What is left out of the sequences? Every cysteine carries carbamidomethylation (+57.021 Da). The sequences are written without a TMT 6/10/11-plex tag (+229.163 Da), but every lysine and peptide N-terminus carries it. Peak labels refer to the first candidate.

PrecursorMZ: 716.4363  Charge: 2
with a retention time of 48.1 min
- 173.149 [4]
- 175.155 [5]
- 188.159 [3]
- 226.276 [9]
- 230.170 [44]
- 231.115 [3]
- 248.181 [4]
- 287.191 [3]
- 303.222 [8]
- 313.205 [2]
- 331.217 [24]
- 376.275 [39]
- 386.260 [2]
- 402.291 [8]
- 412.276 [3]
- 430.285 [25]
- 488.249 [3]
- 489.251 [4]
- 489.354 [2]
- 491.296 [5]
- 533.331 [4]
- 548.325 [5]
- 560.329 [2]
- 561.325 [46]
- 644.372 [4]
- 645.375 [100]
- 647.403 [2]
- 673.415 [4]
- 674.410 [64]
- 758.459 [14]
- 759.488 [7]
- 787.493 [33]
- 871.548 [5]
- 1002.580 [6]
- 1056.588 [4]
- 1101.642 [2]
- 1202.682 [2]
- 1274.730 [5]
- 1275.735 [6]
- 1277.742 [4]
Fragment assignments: 376.275 is y1, 548.325 is y3, 645.375 is y4, 758.459 is y5, 871.548 is y6, 1002.580 is y7, 1101.642 is y8, 331.217 is b1, 430.285 is b2, 561.325 is b3, 674.410 is b4, 787.493 is b5, 1056.588 is b8, 412.276 is b2-H2O, 303.222 is a1, 402.291 is a2, 533.331 is a3, 231.115 is int(VM), 230.170 is intact tag
Top candidate: TVMLIPGDK
P(correct): 99%
Elemental formula: C59[13C]8H116N12[15N]2O17S | Error: +0.5 ppm | Explained intensity: 84% | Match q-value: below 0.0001 | Protein: BRCA2 and CDKN1A-interacting protein (BCCIP, Q9P287) | Location: 292-300 | Measured neutral mass: 1430.858 Da | Order not fixed by the main ion series: G7-D8

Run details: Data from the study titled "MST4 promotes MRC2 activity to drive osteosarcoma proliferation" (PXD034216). The biological material was derived from Homo sapiens. The sample: strain: SaOS-2; material: osteosarcoma cells; tmt mix: MST4 overexpression and empty vector control, three replicates each. enzyme=trypsin. Setup: Orbitrap Fusion, HCD.